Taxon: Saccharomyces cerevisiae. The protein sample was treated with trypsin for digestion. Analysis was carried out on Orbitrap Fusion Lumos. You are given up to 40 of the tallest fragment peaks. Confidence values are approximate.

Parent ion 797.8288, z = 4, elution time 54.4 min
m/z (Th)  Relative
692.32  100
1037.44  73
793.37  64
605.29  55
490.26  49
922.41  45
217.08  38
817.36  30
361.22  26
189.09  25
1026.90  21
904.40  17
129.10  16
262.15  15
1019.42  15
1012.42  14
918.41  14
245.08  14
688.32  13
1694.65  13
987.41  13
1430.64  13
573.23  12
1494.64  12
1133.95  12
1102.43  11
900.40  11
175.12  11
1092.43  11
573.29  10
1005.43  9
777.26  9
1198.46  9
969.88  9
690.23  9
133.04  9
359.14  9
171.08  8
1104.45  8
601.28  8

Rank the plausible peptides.
SEIKDDETSC[+57.0215]DNYHPM[+15.9949]NVDETSDEVSR 99%

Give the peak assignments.
133.04 is immonium C(cam) | 175.12 is y1 | 189.09 is a2 | 217.08 is b2 | 245.08 is int(DE) | 262.15 is y2 | 359.14 is int(PM[+15.9949]N) | 361.22 is y3 | 490.26 is y4 | 573.23 is int(PM[+15.9949]NVD) | 573.29 is b5 | 605.29 is y5 | 688.32 is b6 | 692.32 is y6 | 793.37 is y7 | 817.36 is b7 | 900.40 is b8-H2O | 904.40 is y8-H2O | 918.41 is b8 | 922.41 is y8 | 969.88 is b16 2+ | 1005.43 is b9 | 1012.42 is y17 2+ | 1019.42 is y9-H2O | 1026.90 is b17 2+ | 1037.44 is y9 | 1092.43 is y18 2+ | 1133.95 is b19 2+ | 1198.46 is b20 2+ | 1430.64 is y13-CH4SO | 1494.64 is y13 | 1694.65 is b14

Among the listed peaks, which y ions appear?
y1, y2, y3, y4, y5, y6, y7, y8, y9, y13, y17 and y18.

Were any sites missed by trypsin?
After K4; 1 in total.

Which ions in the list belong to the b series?
b2, b5, b6, b7, b8, b9, b14, b16, b17, b19 and b20.

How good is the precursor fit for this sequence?
Calculated m/z: 797.8280; error: +1.0 ppm.